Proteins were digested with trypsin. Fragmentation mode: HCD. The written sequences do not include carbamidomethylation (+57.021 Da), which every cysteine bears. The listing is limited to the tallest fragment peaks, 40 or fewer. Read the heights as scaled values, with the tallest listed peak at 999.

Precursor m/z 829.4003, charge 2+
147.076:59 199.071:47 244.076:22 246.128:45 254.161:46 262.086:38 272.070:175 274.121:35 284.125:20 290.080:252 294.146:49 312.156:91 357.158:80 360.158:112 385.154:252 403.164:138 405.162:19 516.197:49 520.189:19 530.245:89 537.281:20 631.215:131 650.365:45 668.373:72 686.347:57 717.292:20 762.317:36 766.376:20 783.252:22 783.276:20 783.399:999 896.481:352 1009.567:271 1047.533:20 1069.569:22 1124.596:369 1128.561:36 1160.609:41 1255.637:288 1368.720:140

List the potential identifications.
ECLMDLLPRPGELD
Est. probability: 99%

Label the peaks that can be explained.
internal CL-CO: 246.128
internal PR: 254.161
a2: 262.086
b2-H2O: 272.070
internal CL: 274.121
internal PGE: 284.125
b2: 290.080
internal LMD: 360.158
b3-H2O: 385.154
b3: 403.164
internal CLM: 405.162
b4-H2O: 516.197
internal CLMD: 520.189
y5: 530.245
internal PRPGE: 537.281
b5-H2O: 631.215
internal PRPGEL: 650.365
y6: 686.347
b6: 762.317
y7-NH3: 766.376
y7: 783.399
y8: 896.481
y9: 1009.567
y10: 1124.596
b9: 1128.561
y11: 1255.637
y12: 1368.720

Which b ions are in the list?
b2, b3, b6 and b9.

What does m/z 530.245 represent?
The annotation at m/z 530.245 is y5, which stands for the last 5 residues (PGELD), charge 1+.

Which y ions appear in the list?
y5, y6, y7, y8, y9, y10, y11 and y12.